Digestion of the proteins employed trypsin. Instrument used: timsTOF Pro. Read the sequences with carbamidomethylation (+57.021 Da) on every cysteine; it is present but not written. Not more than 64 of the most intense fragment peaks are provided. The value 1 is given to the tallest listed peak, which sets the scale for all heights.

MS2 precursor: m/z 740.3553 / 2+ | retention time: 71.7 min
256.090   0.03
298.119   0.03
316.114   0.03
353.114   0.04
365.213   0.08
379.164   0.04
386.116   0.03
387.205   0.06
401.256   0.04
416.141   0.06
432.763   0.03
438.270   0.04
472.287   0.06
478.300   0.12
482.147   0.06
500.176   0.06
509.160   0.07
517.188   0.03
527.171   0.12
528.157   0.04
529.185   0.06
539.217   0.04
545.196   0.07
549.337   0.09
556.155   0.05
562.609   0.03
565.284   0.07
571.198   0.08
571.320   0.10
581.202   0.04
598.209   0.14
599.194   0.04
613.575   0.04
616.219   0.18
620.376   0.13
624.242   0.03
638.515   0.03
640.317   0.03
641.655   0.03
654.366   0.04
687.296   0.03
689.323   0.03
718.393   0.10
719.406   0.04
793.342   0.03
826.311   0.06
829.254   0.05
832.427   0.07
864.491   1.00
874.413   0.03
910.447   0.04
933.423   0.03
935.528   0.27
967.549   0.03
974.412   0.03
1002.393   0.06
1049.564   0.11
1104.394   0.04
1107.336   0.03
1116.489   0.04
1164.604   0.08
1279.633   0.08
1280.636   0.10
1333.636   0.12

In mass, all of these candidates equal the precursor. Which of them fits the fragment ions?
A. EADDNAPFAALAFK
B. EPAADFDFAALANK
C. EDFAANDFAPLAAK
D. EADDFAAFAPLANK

A: EADDNAPFAALAFK.

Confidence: 99%
Assigned peaks:
b3	316.11
y3	365.21
internal ADDN	416.14
y4	478.30
b5-H2O	527.17
b5-NH3	528.16
y5	549.34
internal PFAALA	571.32
b6-H2O	598.21
b6-NH3	599.19
b6	616.22
y6	620.38
y12++	640.32
y8	864.49
y9	935.53
y10	1049.56
y11	1164.60
y12	1279.63
y12 isotope	1280.64
y13-NH3	1333.64